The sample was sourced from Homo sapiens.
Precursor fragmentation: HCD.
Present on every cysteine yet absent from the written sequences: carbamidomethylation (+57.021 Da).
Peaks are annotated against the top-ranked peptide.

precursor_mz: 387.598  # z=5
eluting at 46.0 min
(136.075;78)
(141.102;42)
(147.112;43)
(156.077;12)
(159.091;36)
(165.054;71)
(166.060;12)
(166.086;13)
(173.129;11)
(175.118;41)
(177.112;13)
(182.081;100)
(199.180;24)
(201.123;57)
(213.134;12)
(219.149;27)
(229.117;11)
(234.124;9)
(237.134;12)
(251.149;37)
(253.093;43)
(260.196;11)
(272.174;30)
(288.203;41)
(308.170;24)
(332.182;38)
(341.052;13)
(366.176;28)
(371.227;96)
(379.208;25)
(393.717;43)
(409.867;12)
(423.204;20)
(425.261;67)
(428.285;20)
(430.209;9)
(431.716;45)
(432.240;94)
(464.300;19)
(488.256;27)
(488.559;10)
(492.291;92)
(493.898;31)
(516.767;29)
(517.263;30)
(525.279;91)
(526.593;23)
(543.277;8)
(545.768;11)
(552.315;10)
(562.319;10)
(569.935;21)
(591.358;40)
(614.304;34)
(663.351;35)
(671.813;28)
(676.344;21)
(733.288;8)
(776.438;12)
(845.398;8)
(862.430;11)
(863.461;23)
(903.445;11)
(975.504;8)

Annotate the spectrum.
mz,ion
175.118,y1+
199.180,a2+
213.134,y3++
288.203,y2+
366.176,int(DLH)
409.867,y10+++
423.204,y7-NH3++
425.261,y3+
431.716,y7++
488.256,y8++
493.898,y12+++
545.768,y9++
562.319,y4+
569.935,y14+++
614.304,y10++
671.813,y11++
845.398,y7-NH3+
862.430,y7+
975.504,y8+

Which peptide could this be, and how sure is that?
{"LIDLHN[Deamidated]HDLGENHHLR": "99%"}

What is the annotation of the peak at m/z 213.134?
You are looking at y3++ at m/z 213.134, which corresponds to the last 3 residues (HLR), charge 2+.

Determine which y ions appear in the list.
y1, y2, y3, y4, y7, y8, y9, y10, y11, y12 and y14.